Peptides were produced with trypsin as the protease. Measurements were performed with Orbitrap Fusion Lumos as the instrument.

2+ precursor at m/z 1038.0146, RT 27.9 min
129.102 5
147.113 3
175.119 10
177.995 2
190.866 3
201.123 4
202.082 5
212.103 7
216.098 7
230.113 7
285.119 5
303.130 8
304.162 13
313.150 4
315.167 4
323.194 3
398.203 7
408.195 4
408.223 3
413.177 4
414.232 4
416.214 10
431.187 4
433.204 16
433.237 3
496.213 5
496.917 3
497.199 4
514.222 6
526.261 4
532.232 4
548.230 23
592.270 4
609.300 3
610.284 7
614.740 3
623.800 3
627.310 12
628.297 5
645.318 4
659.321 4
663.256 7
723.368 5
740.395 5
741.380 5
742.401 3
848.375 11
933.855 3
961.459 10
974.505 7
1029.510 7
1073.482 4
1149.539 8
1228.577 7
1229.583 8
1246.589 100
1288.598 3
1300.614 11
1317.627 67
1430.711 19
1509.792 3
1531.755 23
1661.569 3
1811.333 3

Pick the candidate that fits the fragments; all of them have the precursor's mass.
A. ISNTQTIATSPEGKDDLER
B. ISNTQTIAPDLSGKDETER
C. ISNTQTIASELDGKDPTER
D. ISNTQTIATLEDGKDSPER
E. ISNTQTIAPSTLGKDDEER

It is E, ISNTQTIAPSTLGKDDEER. Totals of matched b and y ions: 14 for A, 13 for B, 12 for C, 12 for D and 18 for E.

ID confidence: 99%
Interpreted peaks: 175.119 (y(1)), 304.162 (y(2)), 433.204 (y(3)), 548.230 (y(4)), 663.256 (y(5)), 848.375 (y(7)), 961.459 (y(8)), 1149.539 (y(10)), 1246.589 (y(11)), 623.800 (y(11)²⁺), 1317.627 (y(12)), 659.321 (y(12)²⁺), 1430.711 (y(13)), 1531.755 (y(14)), 201.123 (b(2)), 315.167 (b(3)), 416.214 (b(4)), 645.318 (b(6)), 1228.577 (y(11)-H2O), 398.203 (b(4)-H2O), 526.261 (b(5)-H2O), 627.310 (b(6)-H2O), 628.297 (b(6)-NH3), 740.395 (b(7)-H2O), 741.380 (b(7)-NH3), 1509.792 (b(15)-H2O), 1029.510 (parent-NH3²⁺), 202.082 (int(SN)), 212.103 (int(TQ-H2O)), 216.098 (int(NT)), 230.113 (int(TQ)), 285.119 (int(SNT-H2O)), 303.130 (int(SNT)), 414.232 (int(QTIA)), 431.187 (int(SNTQ)), 1229.583 (y(11)-H2O M+1)